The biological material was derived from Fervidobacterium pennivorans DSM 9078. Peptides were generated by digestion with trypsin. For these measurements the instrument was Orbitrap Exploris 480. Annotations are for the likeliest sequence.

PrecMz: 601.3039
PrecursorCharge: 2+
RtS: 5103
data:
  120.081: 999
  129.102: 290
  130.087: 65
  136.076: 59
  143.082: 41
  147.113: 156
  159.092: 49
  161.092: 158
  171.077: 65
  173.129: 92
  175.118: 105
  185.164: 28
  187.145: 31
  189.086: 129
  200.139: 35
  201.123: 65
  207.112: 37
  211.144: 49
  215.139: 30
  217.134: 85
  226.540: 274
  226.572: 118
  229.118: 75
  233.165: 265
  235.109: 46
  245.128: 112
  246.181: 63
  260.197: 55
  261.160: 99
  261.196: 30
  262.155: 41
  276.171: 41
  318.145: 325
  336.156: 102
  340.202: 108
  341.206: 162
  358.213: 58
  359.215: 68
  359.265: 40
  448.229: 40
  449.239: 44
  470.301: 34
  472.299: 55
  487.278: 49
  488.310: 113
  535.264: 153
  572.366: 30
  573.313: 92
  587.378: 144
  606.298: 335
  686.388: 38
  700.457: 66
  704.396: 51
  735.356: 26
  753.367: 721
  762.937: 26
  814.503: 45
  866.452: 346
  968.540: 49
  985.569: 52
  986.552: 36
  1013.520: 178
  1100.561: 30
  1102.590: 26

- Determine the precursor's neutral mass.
  (m/z − 1.00728) × 2 = 1200.593 Da.

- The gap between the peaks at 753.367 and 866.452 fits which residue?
  The separation is 113.085, consistent with leucine or isoleucine (L/I) at residue mass 113.084.

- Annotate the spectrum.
  120.081 immonium F, 753.367 y6, 866.452 y7, 606.298 y5, 318.145 b3-H2O, 1013.520 y8, 161.092 a2, 535.264 y4, 189.086 b2, 175.118 y1, 336.156 b3, 171.077 b2-H2O, 159.092 immonium W, 235.109 SF internal, 449.239 b4, 448.229 y3, 207.112 SF-CO internal, 1100.561 y9, 735.356 y6-H2O

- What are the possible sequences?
  TSFLFASWSR
Certainty: 0.99
Likely interfering peptide: IFKVDTLGNNLVELVK [z=3] - 147.113 y1, 246.181 y2, 261.160 b2, 359.265 y3, 488.310 y4, 587.378 y5, 700.457 y6, 704.396 b6, 814.503 y7, 985.569 y9, 1102.590 b10